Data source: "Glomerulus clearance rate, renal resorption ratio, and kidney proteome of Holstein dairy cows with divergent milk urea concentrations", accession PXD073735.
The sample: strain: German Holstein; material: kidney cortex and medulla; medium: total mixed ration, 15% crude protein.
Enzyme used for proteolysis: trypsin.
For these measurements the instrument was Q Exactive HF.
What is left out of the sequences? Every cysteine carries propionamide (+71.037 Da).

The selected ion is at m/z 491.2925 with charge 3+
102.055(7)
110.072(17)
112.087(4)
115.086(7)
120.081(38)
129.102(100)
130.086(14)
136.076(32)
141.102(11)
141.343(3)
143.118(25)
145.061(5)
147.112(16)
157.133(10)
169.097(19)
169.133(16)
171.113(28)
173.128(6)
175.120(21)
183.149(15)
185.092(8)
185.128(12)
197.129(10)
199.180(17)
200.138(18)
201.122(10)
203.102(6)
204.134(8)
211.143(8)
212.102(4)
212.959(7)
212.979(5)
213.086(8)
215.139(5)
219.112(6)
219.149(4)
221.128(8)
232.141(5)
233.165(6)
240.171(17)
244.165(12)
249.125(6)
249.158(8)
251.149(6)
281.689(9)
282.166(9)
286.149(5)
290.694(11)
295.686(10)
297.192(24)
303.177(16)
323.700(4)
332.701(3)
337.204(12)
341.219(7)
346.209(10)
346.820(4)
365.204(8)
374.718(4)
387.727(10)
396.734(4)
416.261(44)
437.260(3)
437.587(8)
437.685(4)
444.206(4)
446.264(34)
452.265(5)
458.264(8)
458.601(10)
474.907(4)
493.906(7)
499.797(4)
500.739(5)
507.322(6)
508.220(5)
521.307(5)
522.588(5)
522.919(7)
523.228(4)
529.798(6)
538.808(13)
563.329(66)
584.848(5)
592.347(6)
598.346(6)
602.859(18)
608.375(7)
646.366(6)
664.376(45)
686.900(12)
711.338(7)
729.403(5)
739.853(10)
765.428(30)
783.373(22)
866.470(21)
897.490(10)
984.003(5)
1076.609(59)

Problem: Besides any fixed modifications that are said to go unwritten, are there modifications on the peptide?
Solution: No.

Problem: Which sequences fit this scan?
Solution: VPAKPITTTFLQR
Assignment confidence: 99%

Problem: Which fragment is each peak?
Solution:
112.087	Imm-R-NH3
120.081	Imm-F
169.133	a(2)
175.120	y(1)
197.129	b(2)
240.171	a(3)
282.166	y(4)^2
286.149	y(2)-NH3
297.192	internal PAK
303.177	y(2)
416.261	y(3)
446.264	b(9)-H2O^2
529.798	y(9)-H2O^2
538.808	y(9)^2
563.329	y(4)
602.859	y(10)^2
608.375	internal PAKPIT
646.366	y(5)-H2O
664.376	y(5)
686.900	y(12)^2
765.428	y(6)
866.470	y(7)
1076.609	y(9)